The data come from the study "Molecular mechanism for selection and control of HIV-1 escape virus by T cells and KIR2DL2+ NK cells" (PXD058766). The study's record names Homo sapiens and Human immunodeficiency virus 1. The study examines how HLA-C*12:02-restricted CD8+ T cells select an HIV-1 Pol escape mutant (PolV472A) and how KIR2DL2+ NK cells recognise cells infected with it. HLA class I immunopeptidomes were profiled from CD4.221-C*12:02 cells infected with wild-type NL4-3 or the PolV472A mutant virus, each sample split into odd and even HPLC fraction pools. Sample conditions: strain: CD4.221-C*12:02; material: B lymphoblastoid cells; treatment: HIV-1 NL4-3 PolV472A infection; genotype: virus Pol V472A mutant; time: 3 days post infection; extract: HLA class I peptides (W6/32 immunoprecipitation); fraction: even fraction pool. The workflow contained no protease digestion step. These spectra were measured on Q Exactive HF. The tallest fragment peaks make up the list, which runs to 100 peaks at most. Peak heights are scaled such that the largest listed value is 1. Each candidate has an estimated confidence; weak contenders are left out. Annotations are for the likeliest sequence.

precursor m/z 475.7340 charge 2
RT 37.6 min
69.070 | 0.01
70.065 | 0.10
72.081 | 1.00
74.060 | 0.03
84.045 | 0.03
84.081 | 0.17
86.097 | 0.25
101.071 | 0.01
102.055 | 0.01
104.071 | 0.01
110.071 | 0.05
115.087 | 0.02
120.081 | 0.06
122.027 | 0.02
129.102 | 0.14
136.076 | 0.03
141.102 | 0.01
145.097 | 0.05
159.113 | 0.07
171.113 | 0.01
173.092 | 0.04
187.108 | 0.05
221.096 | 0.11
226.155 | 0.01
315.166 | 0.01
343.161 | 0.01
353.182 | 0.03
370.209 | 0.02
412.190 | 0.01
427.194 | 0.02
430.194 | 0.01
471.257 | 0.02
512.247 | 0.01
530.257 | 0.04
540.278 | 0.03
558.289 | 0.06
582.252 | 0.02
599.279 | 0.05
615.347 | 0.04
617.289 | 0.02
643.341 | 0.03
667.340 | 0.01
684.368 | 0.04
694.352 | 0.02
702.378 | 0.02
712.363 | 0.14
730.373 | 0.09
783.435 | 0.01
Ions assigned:
122.027 → y1 +C
221.096 → y2 +V
173.092 → b2 +TA
530.257 → b6
643.341 → b7 +I
730.373 → b8 +S
512.247 → b6-H2O
712.363 → b8-H2O
74.060 → a1
145.097 → a2
615.347 → a7
702.378 → a8
159.113 → internal-SV-CO
187.108 → internal-SV
343.161 → internal-GGDI
72.081 → immonium V
84.081 → immonium K-NH3
86.097 → immonium L/I
Proposed peptide: TAKGGDISVC (prob. 99%)
PTMs: none
Chemical formula: C38H67N11O15S
Intensity explained: 71%
Bonds covered: 5 of 9
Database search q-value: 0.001
Taxon: Homo sapiens
Order not fixed by the main ion series: T1-A2, K3-D6